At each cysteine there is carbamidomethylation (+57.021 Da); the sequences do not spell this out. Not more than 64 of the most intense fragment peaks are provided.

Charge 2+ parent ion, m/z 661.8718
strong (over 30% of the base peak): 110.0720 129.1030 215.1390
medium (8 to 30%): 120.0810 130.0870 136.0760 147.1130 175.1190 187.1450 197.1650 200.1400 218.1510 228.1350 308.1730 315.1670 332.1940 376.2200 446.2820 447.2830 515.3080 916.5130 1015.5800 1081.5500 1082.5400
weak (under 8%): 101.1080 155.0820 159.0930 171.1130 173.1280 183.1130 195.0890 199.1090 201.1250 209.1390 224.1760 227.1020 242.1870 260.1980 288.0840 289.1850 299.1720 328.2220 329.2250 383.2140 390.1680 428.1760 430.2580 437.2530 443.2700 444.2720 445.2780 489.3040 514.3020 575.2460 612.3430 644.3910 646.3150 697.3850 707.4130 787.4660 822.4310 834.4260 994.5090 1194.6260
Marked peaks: 101.11 -> a1, 120.08 -> imm(F), 129.10 -> y1-H2O, 130.09 -> y1-NH3, 147.11 -> y1, 200.14 -> y2-H2O, 201.13 -> y2-NH3, 218.15 -> y2, 224.18 -> b2-H2O, 242.19 -> b2, 289.19 -> y3, 332.19 -> internal-AFI, 376.22 -> y4, 430.26 -> b4, 489.30 -> y5, 707.41 -> y7, 822.43 -> y8, 834.43 -> b8, 994.51 -> y10, 1081.55 -> y11, 1194.63 -> y12
Plausible peptides:
1) KISTADAFISAAK (99%)
Modified residues: none
Molecular formula: C59H99N15O19
Calculated mass: 1321.7242 Da
Error: +3.7 ppm
Explained intensity: 42%
Bonds covered: 11 of 12
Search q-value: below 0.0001
Observed mass: 1321.729 Da
Stretches of unproven order: A7-F8

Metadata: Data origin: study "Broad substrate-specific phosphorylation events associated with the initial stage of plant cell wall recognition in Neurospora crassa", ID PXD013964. organism=Neurospora crassa. The sample: strain: FGSC 2489; genotype: wild type; medium: Vogel's salts, pre-grown on 2% sucrose; treatment: D-xylose; dose: 2 mM; time: 2 minute. Digestion protease: trypsin. MS used: Q Exactive.